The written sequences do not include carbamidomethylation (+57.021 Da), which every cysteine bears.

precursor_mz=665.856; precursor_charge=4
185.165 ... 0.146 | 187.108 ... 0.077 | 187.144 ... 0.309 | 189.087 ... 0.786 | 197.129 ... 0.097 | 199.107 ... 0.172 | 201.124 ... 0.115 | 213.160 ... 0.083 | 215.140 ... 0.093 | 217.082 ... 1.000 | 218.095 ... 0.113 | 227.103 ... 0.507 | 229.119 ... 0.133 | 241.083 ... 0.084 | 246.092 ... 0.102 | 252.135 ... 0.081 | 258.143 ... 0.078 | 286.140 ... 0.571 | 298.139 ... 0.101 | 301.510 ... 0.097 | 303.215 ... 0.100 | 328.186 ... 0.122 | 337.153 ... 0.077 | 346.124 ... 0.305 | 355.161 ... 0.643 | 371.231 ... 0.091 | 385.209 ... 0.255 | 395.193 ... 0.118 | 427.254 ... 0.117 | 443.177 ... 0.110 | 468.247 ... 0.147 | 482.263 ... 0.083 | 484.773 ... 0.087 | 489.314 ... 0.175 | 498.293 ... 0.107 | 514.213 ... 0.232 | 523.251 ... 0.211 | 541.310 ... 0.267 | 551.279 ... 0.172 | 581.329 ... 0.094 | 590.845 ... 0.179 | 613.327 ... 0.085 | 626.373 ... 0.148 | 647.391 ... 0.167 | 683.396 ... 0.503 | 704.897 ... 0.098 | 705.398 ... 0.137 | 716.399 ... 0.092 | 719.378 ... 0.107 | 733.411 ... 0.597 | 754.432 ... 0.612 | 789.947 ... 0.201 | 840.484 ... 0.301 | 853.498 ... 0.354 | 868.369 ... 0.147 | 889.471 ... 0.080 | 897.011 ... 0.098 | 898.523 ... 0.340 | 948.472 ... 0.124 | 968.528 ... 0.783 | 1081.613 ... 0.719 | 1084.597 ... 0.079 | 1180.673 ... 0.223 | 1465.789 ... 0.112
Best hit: SEEPAPEQLTIGDLVIDVAGHSVKR, almost certain
Modified residues: none
Elemental formula: C115H190N32O40
Theoretical neutral mass: 2659.3817 Da
Matched intensity: 86%
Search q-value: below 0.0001
From protein: DNA-binding response regulator MtrA (mtrA, A0ABY6I871)
Protein positions: 120-144
Protein's organism: Streptomyces peucetius
Matched peaks:
185.165 ... 0.146 [LV-CO internal] | 187.108 ... 0.077 [SV internal] | 187.144 ... 0.309 [LT-CO internal] | 189.087 ... 0.786 [a2] | 197.129 ... 0.097 [LT-H2O internal] | 199.107 ... 0.172 [EP-CO internal] | 201.124 ... 0.115 [DL-CO internal] | 213.160 ... 0.083 [LV internal] | 215.140 ... 0.093 [LT internal] | 217.082 ... 1.000 [b2] | 218.095 ... 0.113 [?] | 227.103 ... 0.507 [EP internal] | 229.119 ... 0.133 [DL internal] | 241.083 ... 0.084 [?] | 246.092 ... 0.102 [?] | 252.135 ... 0.081 [?] | 258.143 ... 0.078 [?] | 286.140 ... 0.571 [IGD internal] | 298.139 ... 0.101 [EPA internal] | 301.510 ... 0.097 [?] | 303.215 ... 0.100 [y2] | 328.186 ... 0.122 [DLV internal] | 337.153 ... 0.077 [PEQ-H2O internal] | 346.124 ... 0.305 [b3] | 355.161 ... 0.643 [PEQ internal] | 371.231 ... 0.091 [?] | 385.209 ... 0.255 [GDLV internal] | 395.193 ... 0.118 [EPAP internal] | 427.254 ... 0.117 [y8^2] | 443.177 ... 0.110 [b4] | 468.247 ... 0.147 [PEQL internal] | 482.263 ... 0.083 [?] | 484.773 ... 0.087 [y9^2] | 489.314 ... 0.175 [y4] | 498.293 ... 0.107 [?] | 514.213 ... 0.232 [b5] | 523.251 ... 0.211 [PAPEQ internal] | 541.310 ... 0.267 [y10^2] | 551.279 ... 0.172 [?] | 581.329 ... 0.094 [?] | 590.845 ... 0.179 [y11^2] | 613.327 ... 0.085 [?] | 626.373 ... 0.148 [y5] | 647.391 ... 0.167 [y12^2] | 683.396 ... 0.503 [y6] | 704.897 ... 0.098 [y13^2] | 705.398 ... 0.137 [y13^2 M+1] | 716.399 ... 0.092 [y20^3] | 719.378 ... 0.107 [?] | 733.411 ... 0.597 [y14^2] | 754.432 ... 0.612 [y7] | 789.947 ... 0.201 [y15^2] | 840.484 ... 0.301 [y16^2] | 853.498 ... 0.354 [y8] | 868.369 ... 0.147 [b8] | 889.471 ... 0.080 [?] | 897.011 ... 0.098 [y17^2] | 898.523 ... 0.340 [?] | 948.472 ... 0.124 [?] | 968.528 ... 0.783 [y9] | 1081.613 ... 0.719 [y10] | 1084.597 ... 0.079 [?] | 1180.673 ... 0.223 [y11] | 1465.789 ... 0.112 [?]

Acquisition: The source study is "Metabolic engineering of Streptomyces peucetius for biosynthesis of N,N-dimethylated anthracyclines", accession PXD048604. Taxon: Streptomyces peucetius subsp. caesius. Cleaved with trypsin. Instrument and fragmentation method: Q Exactive HF, HCD.